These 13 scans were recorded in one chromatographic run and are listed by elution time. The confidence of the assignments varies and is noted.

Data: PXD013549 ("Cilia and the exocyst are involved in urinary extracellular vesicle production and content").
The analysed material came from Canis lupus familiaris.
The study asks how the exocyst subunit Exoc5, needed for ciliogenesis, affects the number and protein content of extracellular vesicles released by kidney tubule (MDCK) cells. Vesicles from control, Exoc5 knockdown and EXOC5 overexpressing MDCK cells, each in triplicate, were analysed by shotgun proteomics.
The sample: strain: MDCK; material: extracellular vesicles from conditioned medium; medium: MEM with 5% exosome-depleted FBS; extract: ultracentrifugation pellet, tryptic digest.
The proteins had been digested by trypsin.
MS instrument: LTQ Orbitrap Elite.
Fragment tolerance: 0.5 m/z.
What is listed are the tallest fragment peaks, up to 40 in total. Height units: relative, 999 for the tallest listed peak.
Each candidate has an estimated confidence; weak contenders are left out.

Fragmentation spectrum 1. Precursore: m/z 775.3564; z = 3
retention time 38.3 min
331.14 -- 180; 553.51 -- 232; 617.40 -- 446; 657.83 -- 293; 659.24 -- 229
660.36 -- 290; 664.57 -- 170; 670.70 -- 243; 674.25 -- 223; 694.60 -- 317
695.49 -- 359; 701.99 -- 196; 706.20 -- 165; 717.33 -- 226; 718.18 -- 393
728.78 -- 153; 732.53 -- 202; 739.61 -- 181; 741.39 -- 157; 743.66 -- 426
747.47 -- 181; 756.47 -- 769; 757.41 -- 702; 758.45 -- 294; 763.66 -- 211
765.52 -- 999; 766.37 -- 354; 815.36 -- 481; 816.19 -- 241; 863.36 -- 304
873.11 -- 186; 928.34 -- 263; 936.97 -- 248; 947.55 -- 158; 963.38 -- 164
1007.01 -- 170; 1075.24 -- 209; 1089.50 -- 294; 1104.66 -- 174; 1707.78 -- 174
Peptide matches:
1) [Carbamidomethyl]-DAAHQDPALQDSASQDPAHHR, 40%
2) DAAH[Carbamidomethyl]QDPALQDSASQDPAHHR, 25%
3) D[Carbamidomethyl]AAHQDPALQDSASQDPAHHR, 10%
Labelled peaks (first sequence): [(815.36, "y15^2+"), (617.40, "y5"), (718.18, "y20^3+"), (695.49, "b6"), (694.60, "y19^3+"), (863.36, "b8"), (936.97, "y17^2+"), (670.70, "y18^3+"), (553.51, "y10^2+"), (732.53, "y6"), (873.11, "y16^2+"), (1707.78, "b16"), (1104.66, "b10"), (1007.01, "b19^2+"), (947.55, "y8")]

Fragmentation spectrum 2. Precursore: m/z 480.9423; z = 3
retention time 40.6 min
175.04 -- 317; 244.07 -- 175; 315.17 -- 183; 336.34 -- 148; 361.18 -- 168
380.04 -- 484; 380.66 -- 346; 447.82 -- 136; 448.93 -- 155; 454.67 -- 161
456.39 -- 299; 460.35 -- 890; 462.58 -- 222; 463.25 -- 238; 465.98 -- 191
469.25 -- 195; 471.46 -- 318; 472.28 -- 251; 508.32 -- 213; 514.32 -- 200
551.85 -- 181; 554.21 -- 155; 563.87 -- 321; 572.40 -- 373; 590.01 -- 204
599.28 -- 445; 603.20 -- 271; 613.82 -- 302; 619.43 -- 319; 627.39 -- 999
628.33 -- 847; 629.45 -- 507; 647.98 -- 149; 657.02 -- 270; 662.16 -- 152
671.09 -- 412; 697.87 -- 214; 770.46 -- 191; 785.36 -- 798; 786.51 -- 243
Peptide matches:
1) [Carbamidomethyl]-KEVINEVEKAPK, 50%
2) K[Carbamidomethyl]EVINEVEKAPK, 20%
Labelled peaks (first sequence): [(599.28, "b10^2+"), (572.40, "y5"), (563.87, "y10^2+ or b9^2+"), (514.32, "y9^2+"), (770.46, "b6"), (315.17, "y3 or b2"), (244.07, "y2"), (448.93, "y8-H2O^2+"), (647.98, "b11^2+"), (336.34, "y6^2+")]

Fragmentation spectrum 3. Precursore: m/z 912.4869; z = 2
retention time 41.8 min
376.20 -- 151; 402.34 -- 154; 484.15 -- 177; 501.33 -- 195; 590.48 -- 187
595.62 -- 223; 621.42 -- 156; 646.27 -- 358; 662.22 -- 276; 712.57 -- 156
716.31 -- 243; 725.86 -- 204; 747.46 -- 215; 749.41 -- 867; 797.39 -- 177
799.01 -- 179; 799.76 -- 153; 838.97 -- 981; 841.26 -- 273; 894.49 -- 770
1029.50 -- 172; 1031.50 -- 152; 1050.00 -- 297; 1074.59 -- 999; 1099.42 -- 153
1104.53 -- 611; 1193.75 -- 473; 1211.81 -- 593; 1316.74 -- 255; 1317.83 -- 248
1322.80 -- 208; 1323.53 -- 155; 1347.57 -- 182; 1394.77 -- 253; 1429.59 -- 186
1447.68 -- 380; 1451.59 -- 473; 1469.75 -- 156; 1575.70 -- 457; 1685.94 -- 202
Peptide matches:
1) LIQEQHPEEETIKTK as its M+1 isotope, 99%
Formula: C79H131N21O28
Labelled peaks: [(1074.59, "y9"), (838.97, "b14^2+"), (749.41, "b6"), (1104.53, "b9"), (1211.81, "y10"), (1575.70, "b13"), (1447.68, "b12"), (1316.74, "b11-H2O"), (1317.83, "b11-H2O iso1"), (725.86, "y12-H2O^2+"), (590.48, "y5"), (799.01, "y13^2+"), (484.15, "b4"), (376.20, "y3")]

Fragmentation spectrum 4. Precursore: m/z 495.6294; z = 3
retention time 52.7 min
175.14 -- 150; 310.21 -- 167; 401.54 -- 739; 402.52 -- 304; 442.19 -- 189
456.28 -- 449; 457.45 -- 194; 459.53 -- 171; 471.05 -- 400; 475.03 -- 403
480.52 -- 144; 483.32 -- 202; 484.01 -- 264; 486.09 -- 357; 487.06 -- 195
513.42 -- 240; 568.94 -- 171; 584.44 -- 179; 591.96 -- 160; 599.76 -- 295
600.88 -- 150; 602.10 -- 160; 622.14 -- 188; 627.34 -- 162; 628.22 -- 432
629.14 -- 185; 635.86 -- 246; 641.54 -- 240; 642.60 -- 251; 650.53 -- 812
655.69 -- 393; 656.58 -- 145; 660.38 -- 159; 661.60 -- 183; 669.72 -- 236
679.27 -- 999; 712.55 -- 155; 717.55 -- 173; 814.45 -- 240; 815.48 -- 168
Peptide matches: unidentified

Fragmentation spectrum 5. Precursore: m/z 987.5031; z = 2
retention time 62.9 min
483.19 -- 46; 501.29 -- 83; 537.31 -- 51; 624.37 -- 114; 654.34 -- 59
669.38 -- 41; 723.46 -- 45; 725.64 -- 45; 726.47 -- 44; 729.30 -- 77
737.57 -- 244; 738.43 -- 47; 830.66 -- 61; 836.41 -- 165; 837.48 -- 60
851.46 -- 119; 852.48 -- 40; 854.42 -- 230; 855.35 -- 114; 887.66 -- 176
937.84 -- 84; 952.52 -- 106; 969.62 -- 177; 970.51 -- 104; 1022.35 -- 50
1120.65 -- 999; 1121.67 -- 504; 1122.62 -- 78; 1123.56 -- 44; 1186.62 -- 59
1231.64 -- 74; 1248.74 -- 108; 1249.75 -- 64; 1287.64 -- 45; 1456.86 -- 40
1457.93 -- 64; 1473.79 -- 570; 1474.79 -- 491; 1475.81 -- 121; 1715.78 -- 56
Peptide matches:
1) VTN[Deamidated]GQPQQPATGAVSGGYIK, 85%
2) VTNGQ[Deamidated]PQQPATGAVSGGYIK, 5%
Formula: C85H136N24O30
Labelled peaks (first sequence): [(1120.65, "y12"), (1473.79, "y15"), (1121.67, "y12 iso1"), (1474.79, "y15 iso1"), (737.57, "y15^2+"), (854.42, "b8"), (887.66, "y18^2+"), (836.41, "b8-H2O"), (851.46, "y9"), (855.35, "b8 iso1"), (624.37, "y6"), (1248.74, "y13"), (952.52, "y10"), (937.84, "y19^2+"), (501.29, "b5"), (1231.64, "y13-NH3"), (1249.75, "y13 iso1"), (537.31, "y5"), (483.19, "b5-H2O"), (723.46, "y7"), (1123.56, "b11"), (852.48, "y9 iso1"), (1456.86, "y15-NH3")]

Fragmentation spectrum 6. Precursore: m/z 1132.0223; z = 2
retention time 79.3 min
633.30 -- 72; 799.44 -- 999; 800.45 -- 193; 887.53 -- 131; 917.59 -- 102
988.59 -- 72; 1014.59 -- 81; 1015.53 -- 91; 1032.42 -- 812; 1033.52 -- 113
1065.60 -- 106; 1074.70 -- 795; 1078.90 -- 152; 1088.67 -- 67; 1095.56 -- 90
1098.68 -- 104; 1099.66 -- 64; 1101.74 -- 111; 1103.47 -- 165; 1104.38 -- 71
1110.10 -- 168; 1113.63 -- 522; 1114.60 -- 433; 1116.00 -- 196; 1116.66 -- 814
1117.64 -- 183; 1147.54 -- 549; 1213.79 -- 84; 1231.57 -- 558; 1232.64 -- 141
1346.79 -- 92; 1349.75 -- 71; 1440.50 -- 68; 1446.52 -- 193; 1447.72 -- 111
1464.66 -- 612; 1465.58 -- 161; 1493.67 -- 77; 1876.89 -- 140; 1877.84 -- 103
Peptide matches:
1) N[Deamidated]RDFVHFDDTSEPPTETVR, 98%
Formula: C97H143N27O36
Labelled peaks: [(799.44, "y7"), (1116.66, "y10"), (1032.42, "b8"), (1074.70, "y18^2+"), (1464.66, "b12"), (1231.57, "y11"), (1147.54, "b9"), (1446.52, "b12-H2O"), (800.45, "y7 iso1"), (1117.64, "y10 iso1"), (1465.58, "b12 iso1"), (1232.64, "y11 iso1"), (1876.89, "y16"), (1033.52, "b8 iso1"), (1447.72, "b12-H2O iso1"), (1065.60, "y18-H2O^2+"), (1877.84, "y16 iso1"), (917.59, "b7"), (1346.79, "y12"), (1015.53, "y9"), (1014.59, "b8-H2O"), (1493.67, "y13"), (633.30, "b5")]

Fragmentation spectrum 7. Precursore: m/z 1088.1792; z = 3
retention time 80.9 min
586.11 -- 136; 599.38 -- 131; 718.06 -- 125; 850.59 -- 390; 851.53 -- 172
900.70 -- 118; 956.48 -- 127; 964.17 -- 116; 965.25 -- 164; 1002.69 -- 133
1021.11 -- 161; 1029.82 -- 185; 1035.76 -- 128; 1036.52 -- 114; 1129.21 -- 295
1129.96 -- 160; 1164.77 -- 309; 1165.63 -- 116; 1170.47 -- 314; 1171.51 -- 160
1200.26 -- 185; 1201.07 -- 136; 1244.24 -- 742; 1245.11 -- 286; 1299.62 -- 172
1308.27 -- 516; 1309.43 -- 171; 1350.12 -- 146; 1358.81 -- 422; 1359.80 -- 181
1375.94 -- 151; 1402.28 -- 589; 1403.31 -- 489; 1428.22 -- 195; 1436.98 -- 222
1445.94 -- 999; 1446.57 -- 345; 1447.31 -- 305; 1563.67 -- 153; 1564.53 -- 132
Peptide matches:
1) SATLSSTESAASELQEEAKGN[Deamidated]GEEQKPEEPK, 75%
Labelled peaks: [(1445.94, "y27^2+ or b28^2+"), (1402.28, "y26^2+"), (1308.27, "y24^2+"), (1358.81, "y25^2+"), (1170.47, "y10"), (1164.77, "y21^2+"), (1129.21, "y20^2+"), (1200.26, "y22^2+"), (1021.11, "y18^2+"), (1171.51, "y10 iso1"), (586.11, "y10^2+"), (599.38, "y5"), (1035.76, "y29^3+"), (900.70, "y16^2+")]

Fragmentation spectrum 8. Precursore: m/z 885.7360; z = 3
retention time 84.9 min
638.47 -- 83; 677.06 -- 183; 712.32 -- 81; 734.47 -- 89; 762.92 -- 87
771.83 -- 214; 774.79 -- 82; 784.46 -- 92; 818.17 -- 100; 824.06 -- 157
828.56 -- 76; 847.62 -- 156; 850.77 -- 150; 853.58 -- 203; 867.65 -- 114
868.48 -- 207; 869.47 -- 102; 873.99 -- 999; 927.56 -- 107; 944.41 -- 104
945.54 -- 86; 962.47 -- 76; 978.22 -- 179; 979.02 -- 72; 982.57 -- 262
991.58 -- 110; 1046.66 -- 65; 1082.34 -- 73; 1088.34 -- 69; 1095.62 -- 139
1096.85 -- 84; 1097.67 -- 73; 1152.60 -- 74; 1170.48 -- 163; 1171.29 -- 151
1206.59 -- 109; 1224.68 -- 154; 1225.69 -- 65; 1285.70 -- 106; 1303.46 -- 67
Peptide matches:
1) [Carbamidomethyl]-EEFTHTC[Carbamidomethyl]PEDKEIENTYASVAK, 60%
2) EE[Carbamidomethyl]FTHTC[Carbamidomethyl]PEDKEIENTYASVAK, 5%
3) E[Carbamidomethyl]EFTHTC[Carbamidomethyl]PEDKEIENTYASVAK, 5%
Labelled peaks (first sequence): [(982.57, "y9"), (771.83, "b12-H2O^2+"), (853.58, "y8"), (677.06, "y12^2+"), (978.22, "y17^2+"), (824.06, "y21^3+"), (847.62, "y15^2+"), (1224.68, "y11"), (1095.62, "y10"), (927.56, "y16^2+"), (944.41, "b7-H2O"), (784.46, "b6-H2O"), (734.47, "y13^2+"), (638.47, "y6"), (828.56, "b13-H2O^2+"), (962.47, "b7"), (1303.46, "b10"), (1046.66, "y18^2+"), (1225.69, "y11 iso1")]

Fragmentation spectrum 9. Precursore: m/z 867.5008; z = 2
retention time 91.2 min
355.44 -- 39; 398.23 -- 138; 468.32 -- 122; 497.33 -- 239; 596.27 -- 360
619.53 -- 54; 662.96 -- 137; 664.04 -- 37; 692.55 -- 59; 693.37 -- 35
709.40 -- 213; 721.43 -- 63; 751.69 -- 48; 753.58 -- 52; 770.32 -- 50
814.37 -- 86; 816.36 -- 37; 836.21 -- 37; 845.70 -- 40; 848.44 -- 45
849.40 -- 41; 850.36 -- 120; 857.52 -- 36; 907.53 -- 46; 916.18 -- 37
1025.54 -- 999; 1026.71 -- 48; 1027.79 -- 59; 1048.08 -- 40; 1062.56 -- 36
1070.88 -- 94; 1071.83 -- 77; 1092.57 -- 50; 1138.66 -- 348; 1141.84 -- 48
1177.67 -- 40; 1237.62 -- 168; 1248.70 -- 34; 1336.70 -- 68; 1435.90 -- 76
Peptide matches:
1) [Carbamidomethyl]-IQVVVLPASGASSPPVR, 75%
Labelled peaks: [(1025.54, "y11"), (596.27, "b5"), (1138.66, "y12"), (497.33, "b4"), (709.40, "b6"), (1237.62, "y13"), (398.23, "b3"), (468.32, "y4"), (1435.90, "y15"), (1336.70, "y14"), (692.55, "b6-NH3"), (619.53, "y13^2+"), (1092.57, "b11"), (770.32, "y8"), (1026.71, "y11 iso1"), (857.52, "y9"), (693.37, "b6-NH3 iso1"), (1248.70, "b13-H2O")]

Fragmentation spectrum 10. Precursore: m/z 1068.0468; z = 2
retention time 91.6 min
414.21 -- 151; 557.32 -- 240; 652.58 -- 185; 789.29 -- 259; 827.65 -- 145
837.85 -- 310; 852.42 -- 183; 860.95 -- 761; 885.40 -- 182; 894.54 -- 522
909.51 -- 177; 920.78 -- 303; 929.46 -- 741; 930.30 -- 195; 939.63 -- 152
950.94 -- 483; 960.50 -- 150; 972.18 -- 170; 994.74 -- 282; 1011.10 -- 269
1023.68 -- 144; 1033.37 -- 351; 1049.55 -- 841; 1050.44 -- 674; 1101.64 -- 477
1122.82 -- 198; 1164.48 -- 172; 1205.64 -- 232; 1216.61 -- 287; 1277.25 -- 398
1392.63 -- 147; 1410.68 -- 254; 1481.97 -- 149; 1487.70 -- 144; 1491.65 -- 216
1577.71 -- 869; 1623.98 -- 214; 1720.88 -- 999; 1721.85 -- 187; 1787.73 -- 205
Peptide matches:
1) IYHPNVGHDGDVC[Carbamidomethyl]LPIISK as its M+1 isotope, 99%
Formula: C95H148N26O28S
Labelled peaks: [(1720.88, "y16"), (1577.71, "b14"), (860.95, "y16^2+"), (929.46, "y8"), (894.54, "b16^2+"), (950.94, "b17^2+"), (1101.64, "y10"), (1033.37, "b9"), (837.85, "b15^2+"), (1216.61, "y11"), (994.74, "b18^2+"), (1011.10, "y18^2+"), (789.29, "b14^2+"), (1410.68, "y13"), (557.32, "y5"), (1205.64, "b11"), (1491.65, "y14-H2O"), (1623.98, "y15"), (1787.73, "b16"), (930.30, "y8 iso1"), (1721.85, "y16 iso1"), (414.21, "b3"), (1392.63, "y13-H2O")]

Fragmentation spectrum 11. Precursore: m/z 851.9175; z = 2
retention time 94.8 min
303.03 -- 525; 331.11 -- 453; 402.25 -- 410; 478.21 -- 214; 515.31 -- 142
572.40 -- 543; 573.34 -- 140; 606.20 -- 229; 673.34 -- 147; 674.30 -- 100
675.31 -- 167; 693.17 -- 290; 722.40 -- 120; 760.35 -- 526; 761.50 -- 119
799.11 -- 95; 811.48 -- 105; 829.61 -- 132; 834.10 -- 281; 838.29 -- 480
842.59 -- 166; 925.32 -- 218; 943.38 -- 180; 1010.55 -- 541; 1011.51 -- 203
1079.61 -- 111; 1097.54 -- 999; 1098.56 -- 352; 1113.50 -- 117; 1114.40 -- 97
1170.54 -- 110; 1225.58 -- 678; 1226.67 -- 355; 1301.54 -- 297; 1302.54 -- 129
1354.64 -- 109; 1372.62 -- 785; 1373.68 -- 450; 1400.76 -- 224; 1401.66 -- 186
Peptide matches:
1) [Carbamidomethyl]-C[Carbamidomethyl]IFQSYSSTGLVQR, 75%
Labelled peaks: [(1097.54, "y10"), (1372.62, "y12"), (1225.58, "y11"), (572.40, "y5"), (1010.55, "y9"), (760.35, "y7"), (303.03, "a2 or y2"), (838.29, "b6-H2O"), (331.11, "b2"), (1373.68, "y12 iso1"), (402.25, "y3"), (1226.67, "y11 iso1"), (1098.56, "y10 iso1"), (1301.54, "b11"), (693.17, "b5"), (606.20, "b4"), (1400.76, "b12"), (925.32, "b7-H2O"), (478.21, "b3"), (1011.51, "y9 iso1"), (1401.66, "b12 iso1"), (943.38, "b7"), (675.31, "b5-H2O"), (673.34, "y6"), (515.31, "y4"), (573.34, "y5 iso1"), (1302.54, "b11 iso1"), (761.50, "y7 iso1"), (1113.50, "b9-H2O"), (1079.61, "y10-H2O"), (1170.54, "b10-H2O"), (1354.64, "y12-H2O")]

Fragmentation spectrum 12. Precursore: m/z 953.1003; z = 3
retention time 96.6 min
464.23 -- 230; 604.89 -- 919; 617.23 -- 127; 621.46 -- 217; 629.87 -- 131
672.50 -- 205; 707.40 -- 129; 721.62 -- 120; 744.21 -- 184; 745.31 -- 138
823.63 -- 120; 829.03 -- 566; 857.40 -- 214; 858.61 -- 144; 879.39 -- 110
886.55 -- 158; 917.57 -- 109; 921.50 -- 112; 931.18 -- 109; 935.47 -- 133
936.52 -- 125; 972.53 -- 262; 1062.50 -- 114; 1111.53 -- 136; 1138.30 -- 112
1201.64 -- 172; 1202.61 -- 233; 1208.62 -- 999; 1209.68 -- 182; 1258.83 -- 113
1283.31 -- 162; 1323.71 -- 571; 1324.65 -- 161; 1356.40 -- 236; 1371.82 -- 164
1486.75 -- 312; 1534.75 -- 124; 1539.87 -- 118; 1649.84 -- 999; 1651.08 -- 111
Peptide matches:
1) ARPEGAFQN[Deamidated]NDGLYDPDC[Carbamidomethyl]DEKGLFK, 60%
2) ARPEGAFQNN[Deamidated]DGLYDPDC[Carbamidomethyl]DEKGLFK, 35%
3) ARPEGAFQ[Deamidated]NNDGLYDPDC[Carbamidomethyl]DEKGLFK, 5%
Labelled peaks (first sequence): [(1649.84, "b15"), (1208.62, "y10"), (604.89, "y10^2+"), (1323.71, "y11"), (829.03, "y14^2+"), (1486.75, "y12"), (972.53, "b9"), (1356.40, "b24^2+"), (1202.61, "y21^2+"), (464.23, "y4"), (857.40, "b8"), (744.21, "y12^2+"), (1209.68, "y10 iso1"), (1201.64, "b11"), (1371.82, "b13"), (1324.65, "y11 iso1"), (886.55, "y15^2+"), (1111.53, "y9"), (629.87, "b12^2+"), (1534.75, "b14"), (721.62, "y6")]

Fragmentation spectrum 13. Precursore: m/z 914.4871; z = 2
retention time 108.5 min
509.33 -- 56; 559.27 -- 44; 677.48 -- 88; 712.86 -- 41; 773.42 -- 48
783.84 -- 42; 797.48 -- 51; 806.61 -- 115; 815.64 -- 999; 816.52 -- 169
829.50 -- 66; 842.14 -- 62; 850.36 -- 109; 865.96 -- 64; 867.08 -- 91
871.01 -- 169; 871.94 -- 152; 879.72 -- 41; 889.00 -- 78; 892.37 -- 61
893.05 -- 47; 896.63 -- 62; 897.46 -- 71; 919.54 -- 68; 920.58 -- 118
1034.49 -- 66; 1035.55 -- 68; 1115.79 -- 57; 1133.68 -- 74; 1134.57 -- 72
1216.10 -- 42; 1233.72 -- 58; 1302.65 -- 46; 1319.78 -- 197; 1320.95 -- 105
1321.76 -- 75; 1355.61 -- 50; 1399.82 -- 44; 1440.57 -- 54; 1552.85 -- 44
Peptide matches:
1) PTPNVSVVDLTC[Carbamidomethyl]RLEK, 99%
Formula: C78H134N22O26S | Specificity: one end was not made by the enzyme
Labelled peaks: [(815.64, "y14^2+"), (1319.78, "y11"), (806.61, "y6 or y14-H2O^2+"), (1320.95, "y11 iso1"), (677.48, "b7-H2O"), (1133.68, "y9"), (919.54, "y7"), (1034.49, "y8"), (865.96, "y15^2+"), (1115.79, "y9-H2O"), (509.33, "b5"), (1302.65, "y11-NH3"), (1552.85, "b14")]